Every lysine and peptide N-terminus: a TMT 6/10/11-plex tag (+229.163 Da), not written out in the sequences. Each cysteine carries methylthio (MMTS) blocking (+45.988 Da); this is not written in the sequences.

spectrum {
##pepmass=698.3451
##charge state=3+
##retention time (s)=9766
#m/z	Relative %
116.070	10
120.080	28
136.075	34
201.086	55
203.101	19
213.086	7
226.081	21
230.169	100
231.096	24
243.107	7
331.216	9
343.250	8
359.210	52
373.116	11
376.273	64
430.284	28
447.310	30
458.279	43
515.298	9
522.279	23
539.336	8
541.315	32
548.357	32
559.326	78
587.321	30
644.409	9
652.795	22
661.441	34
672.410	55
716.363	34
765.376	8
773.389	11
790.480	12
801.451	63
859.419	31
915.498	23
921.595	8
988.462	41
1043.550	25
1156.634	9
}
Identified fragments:
- b1 +E, 359.210
- b2 +V, 458.279
- b3 +T, 559.326
- b4 +L, 672.410
- b5 +E, 801.451
- b6 +N, 915.498
- b7 +Q, 1043.550
- b8 +L, 1156.634
- y2-H2O, 201.086
- b3-H2O, 541.315
- a1, 331.216
- a2, 430.284
- internal TE-CO, 203.101
- internal TE-H2O, 213.086
- internal TE, 231.096
- internal NQ, 243.107
- intact tag, 230.169
Top hit: EVTLENQLQNM[Oxidation]EVTEA
Confidence: 99%
Formula: C84[13C]4H146N21[15N]O34S
Monoisotopic mass: 2092.0197 Da
Precursor mass error: -3.0 ppm
Matched intensity: 55%
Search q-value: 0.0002
Neutral mass: 2092.013 Da

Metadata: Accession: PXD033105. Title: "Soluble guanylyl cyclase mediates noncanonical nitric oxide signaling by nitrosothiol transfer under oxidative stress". Species listed for the study: Mus musculus and Rattus norvegicus. The proteins were cleaved with trypsin. Measurements were performed with Q Exactive HF as the instrument.